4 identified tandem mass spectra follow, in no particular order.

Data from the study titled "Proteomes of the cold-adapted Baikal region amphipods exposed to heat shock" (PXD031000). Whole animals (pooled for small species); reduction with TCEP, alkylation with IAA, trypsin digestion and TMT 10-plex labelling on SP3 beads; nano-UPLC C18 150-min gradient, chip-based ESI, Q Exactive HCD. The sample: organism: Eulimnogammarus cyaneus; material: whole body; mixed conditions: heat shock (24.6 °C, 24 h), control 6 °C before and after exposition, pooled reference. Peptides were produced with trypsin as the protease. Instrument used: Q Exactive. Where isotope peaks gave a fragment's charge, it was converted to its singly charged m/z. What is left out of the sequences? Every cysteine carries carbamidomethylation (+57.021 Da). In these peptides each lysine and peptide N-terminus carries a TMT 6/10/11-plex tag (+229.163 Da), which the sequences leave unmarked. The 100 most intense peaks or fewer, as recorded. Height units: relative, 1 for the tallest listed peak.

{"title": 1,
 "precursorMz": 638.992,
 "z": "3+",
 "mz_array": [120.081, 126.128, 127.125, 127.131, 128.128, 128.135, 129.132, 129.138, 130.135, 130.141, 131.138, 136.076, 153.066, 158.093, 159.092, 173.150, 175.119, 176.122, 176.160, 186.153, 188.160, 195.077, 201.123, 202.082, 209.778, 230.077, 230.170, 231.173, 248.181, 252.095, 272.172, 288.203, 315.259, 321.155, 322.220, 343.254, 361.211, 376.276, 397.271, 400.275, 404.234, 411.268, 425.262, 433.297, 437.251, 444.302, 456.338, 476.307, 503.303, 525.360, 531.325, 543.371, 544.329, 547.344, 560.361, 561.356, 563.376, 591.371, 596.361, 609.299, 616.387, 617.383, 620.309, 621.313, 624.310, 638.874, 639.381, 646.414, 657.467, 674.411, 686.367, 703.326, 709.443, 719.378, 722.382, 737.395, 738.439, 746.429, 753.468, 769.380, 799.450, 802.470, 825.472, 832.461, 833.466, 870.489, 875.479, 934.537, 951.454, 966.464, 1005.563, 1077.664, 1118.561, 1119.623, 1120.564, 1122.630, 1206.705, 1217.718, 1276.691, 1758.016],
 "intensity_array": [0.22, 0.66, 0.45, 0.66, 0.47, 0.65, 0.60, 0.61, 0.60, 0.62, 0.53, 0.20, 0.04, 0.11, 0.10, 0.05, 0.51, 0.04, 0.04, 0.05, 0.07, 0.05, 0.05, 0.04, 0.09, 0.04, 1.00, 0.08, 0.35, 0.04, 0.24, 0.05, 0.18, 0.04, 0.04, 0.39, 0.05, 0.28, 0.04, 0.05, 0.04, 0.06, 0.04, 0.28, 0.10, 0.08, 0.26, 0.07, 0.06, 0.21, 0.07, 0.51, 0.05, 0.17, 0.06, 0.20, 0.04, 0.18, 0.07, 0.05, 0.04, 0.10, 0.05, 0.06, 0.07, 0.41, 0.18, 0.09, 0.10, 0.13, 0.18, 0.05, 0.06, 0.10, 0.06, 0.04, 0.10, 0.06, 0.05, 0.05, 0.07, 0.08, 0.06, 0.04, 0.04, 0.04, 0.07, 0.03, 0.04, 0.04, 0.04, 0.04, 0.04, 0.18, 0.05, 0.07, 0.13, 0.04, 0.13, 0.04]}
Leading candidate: IISMQM(+15.99)GGDLGEVYR selected as M+1 [secure, 98%]
Fragment matches:
y1 175.119
y3 437.251
b1 343.254
b2 456.338
b3 543.371
b4 674.411
b5 802.470
y1-NH3 158.093
y2-NH3 321.155
y6-NH3 719.378
b3-H2O 525.360
a1 315.259
a4 646.414
int(GGD) 230.077
immonium Y 136.076
intact tag 230.170
reporter ion 126.128
reporter ion 127.125
reporter ion 127.131
reporter ion 128.128
reporter ion 128.135
reporter ion 129.132
reporter ion 129.138
reporter ion 130.135
reporter ion 130.141
reporter ion 131.138
y1 iso1 176.122
intact tag iso1 231.173

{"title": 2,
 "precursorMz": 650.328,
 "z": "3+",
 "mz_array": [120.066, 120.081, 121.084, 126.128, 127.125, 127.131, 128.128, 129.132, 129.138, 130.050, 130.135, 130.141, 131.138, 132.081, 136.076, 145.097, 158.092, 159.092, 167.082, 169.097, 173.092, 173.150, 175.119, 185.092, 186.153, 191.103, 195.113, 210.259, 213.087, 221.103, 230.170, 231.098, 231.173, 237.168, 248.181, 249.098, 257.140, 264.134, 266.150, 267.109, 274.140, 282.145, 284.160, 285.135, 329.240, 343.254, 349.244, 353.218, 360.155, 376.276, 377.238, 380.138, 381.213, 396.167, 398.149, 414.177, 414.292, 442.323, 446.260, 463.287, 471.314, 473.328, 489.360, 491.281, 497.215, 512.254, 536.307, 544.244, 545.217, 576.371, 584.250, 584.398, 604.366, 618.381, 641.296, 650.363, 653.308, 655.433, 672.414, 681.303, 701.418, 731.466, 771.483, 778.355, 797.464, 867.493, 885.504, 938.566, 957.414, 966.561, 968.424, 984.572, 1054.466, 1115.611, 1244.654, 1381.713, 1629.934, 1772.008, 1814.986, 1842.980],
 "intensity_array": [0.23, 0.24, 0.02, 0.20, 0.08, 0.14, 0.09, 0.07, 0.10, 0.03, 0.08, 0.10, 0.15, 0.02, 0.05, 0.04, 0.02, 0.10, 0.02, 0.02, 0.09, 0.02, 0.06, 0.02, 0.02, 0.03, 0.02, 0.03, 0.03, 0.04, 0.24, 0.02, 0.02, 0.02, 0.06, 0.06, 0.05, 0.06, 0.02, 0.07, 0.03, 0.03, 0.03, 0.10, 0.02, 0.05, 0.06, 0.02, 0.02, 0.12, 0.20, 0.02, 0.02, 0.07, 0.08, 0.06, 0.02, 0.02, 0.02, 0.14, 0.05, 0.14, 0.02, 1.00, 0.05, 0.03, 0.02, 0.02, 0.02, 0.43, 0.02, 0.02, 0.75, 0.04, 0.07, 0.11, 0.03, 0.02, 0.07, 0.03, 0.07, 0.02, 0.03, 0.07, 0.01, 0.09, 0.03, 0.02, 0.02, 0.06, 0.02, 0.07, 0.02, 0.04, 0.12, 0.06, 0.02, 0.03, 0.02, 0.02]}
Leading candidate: FNLPPSVMEHFETAT [secure, 99%]
Fragment matches:
y1 120.066
y2 191.103
b1 377.238
b2 491.281
b3 604.366
b4 701.418
b6 885.504
b7 984.572
b8 1115.611
b9 1244.654
b10 1381.713
y2-H2O 173.092
y3-H2O 274.140
y14-NH3 2+ 778.355
b6-H2O 867.493
b7-H2O 966.561
a1 349.244
a2 463.287
a3 576.371
int(PS-H2O) 167.082
int(PS) 185.092
int(PP) 195.113
int(ET-H2O) 213.087
int(ET) 231.098
int(EH-H2O) 249.098
int(HF-CO) 257.140
int(PPS-H2O) 264.134
int(PSV-H2O) 266.150
int(EH) 267.109
int(PPS) 282.145
int(PSV) 284.160
int(HF) 285.135
int(MEH-H2O) 380.138
int(PPSV) 381.213
int(EHF-H2O) 396.167
int(MEH) 398.149
int(EHF) 414.177
int(VMEH) 497.215
int(PPSVM) 512.254
int(PSVME) 544.244
int(MEHF) 545.217
int(PPSVME) 641.296
int(PSVMEH) 681.303
immonium F 120.081
intact tag 230.170
reporter ion 126.128
reporter ion 127.125
reporter ion 127.131
reporter ion 128.128
reporter ion 129.132
reporter ion 129.138
reporter ion 130.135
reporter ion 130.141
reporter ion 131.138
immonium F iso1 121.084
intact tag iso1 231.173

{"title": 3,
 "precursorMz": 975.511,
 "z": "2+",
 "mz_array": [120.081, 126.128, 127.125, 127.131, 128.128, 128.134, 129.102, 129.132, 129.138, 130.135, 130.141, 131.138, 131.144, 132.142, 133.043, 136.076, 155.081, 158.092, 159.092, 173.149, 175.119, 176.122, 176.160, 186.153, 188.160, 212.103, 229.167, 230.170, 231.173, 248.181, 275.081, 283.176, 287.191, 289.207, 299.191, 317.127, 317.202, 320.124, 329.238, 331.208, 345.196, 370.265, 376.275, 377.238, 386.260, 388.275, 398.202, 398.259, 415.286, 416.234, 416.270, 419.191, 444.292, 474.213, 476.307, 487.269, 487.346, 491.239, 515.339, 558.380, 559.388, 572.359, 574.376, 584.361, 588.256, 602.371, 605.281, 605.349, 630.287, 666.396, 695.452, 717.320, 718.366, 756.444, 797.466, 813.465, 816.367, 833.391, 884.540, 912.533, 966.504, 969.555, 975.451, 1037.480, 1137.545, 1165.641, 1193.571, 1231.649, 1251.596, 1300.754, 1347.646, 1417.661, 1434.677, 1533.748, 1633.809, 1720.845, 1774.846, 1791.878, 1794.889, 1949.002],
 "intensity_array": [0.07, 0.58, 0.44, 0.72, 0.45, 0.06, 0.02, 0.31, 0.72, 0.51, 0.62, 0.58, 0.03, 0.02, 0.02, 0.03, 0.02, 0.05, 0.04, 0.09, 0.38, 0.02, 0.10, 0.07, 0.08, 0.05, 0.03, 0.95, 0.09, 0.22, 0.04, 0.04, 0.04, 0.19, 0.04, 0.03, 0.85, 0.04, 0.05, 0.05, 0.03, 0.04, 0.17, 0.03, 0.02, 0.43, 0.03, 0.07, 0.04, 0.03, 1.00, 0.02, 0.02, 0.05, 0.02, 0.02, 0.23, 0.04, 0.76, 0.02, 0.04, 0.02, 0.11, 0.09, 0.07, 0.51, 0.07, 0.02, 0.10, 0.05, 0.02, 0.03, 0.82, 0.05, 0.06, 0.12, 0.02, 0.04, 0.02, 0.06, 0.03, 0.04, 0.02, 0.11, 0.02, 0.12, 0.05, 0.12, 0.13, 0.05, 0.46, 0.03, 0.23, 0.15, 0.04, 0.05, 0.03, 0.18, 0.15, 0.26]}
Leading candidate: SVVSPGGVGFDINCGVR selected as M+1 [secure, 99%]
Fragment matches:
y1 175.119
y3 331.208
y4 491.239
y5 605.281
y6 718.366
y7 833.391
y9 1037.480
y11 1193.571
y13 1347.646
y14 1434.677
y15 1533.748
b1 317.202
b2 416.270
b3 515.339
b4 602.371
b6 756.444
b7 813.465
b8 912.533
b9 969.555
b11 1231.649
y1-NH3 158.092
y4-NH3 474.213
y5-NH3 588.256
y7-NH3 816.367
y14-NH3 1417.661
b2-H2O 398.259
b4-H2O 584.361
a1 289.207
a2 388.275
a3 487.346
a4 574.376
a8 884.540
precursor 1949.002
int(PG) 155.081
int(PGG) 212.103
int(NC) 275.081
int(CGV) 317.127
int(GFD) 320.124
int(VGFD) 419.191
immonium F 120.081
immonium C(cam) 133.043
intact tag 230.170
reporter ion 126.128
reporter ion 127.125
reporter ion 127.131
reporter ion 128.128
reporter ion 128.134
reporter ion 129.132
reporter ion 129.138
reporter ion 130.135
reporter ion 130.141
reporter ion 131.138
reporter ion 131.144
reporter ion iso1 132.142
y1 iso1 176.122
intact tag iso1 231.173

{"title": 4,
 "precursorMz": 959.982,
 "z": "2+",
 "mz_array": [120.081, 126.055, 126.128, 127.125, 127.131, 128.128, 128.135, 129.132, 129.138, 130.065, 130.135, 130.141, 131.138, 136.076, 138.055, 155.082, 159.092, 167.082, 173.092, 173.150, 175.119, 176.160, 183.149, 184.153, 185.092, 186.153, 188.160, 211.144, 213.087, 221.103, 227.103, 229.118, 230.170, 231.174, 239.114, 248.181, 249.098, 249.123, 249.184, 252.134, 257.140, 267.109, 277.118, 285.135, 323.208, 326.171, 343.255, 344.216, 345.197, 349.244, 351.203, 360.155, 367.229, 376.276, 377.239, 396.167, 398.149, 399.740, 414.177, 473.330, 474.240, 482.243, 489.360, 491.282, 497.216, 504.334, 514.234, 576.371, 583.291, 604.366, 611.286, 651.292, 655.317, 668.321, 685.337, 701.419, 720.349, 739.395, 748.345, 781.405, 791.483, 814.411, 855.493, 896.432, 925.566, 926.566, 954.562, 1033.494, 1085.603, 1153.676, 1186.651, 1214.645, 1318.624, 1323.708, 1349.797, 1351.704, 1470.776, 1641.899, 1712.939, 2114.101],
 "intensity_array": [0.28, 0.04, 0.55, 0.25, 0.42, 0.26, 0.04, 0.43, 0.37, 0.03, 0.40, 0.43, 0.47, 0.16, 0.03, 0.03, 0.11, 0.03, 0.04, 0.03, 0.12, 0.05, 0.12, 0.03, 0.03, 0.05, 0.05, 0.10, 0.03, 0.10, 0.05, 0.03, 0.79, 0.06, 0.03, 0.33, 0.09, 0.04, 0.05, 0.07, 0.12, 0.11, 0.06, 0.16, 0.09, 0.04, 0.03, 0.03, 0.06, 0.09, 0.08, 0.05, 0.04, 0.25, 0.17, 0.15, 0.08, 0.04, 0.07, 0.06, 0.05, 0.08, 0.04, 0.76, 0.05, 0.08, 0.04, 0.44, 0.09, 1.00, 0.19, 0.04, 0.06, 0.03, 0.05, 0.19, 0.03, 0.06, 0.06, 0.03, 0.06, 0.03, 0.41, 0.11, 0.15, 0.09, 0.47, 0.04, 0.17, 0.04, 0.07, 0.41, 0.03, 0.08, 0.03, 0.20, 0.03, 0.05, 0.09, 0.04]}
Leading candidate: FNLPPGVMEHFETAT [secure, 99%]
Fragment matches:
b1 377.239
b2 491.282
b3 604.366
b4 701.419
b6 855.493
b7 954.562
b8 1085.603
b9 1214.645
b10 1351.704
b12 2+ 814.411
y2-H2O 173.092
a1 349.244
a3 576.371
a7 926.566
a9 1186.651
a10 1323.708
int(PG) 155.082
int(LP-CO) 183.149
int(LP) 211.144
int(EH-CO) 239.114
int(EH-H2O) 249.098
int(FE-CO) 249.123
int(PPG) 252.134
int(HF-CO) 257.140
int(EH) 267.109
int(FE) 277.118
int(HF) 285.135
int(PPGV) 351.203
int(EHF-H2O) 396.167
int(MEH) 398.149
int(EHF) 414.177
int(PPGVM) 482.243
int(VMEH) 497.216
int(PGVME) 514.234
int(PPGVME) 611.286
int(PGVMEH) 651.292
immonium F 120.081
intact tag 230.170
reporter ion 126.128
reporter ion 127.125
reporter ion 127.131
reporter ion 128.128
reporter ion 128.135
reporter ion 129.132
reporter ion 129.138
reporter ion 130.135
reporter ion 130.141
reporter ion 131.138
int(LP-CO) iso1 184.153
intact tag iso1 231.174